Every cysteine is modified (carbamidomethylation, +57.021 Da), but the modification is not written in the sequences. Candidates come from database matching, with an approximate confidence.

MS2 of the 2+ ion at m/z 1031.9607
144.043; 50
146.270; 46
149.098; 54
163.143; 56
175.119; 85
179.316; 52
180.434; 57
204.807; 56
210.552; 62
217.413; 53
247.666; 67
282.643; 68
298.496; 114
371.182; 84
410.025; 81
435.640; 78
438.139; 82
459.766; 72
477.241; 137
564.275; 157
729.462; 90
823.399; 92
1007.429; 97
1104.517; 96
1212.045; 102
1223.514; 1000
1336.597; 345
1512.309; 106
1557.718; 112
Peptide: LDGPTENISEDEAQSSSQR (probable)
PTMs: none
Elemental formula: C81H131N25O38
Intensity explained: 49%
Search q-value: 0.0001
Taxon: Mus musculus
Observed mass: 2061.907 Da
Order not fixed by the main ion series: L1-N7, S9-Q14, S16-Q18
Assignments:
1223.514: y11
1336.597: y12
564.275: y5
477.241: y4
175.119: y1

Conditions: This one is from Mus musculus. Conditions of this sample: material: RNA pull-down eluate from differentiated neuronal cell lysate; extract: desthiobiotinylated RNA affinity purification. Peptides were generated by digestion with trypsin. The instrument in this experiment was Q Exactive HF. These are deconvoluted peaks, so an ion of higher charge, the precursor included, can appear at its 1+ m/z.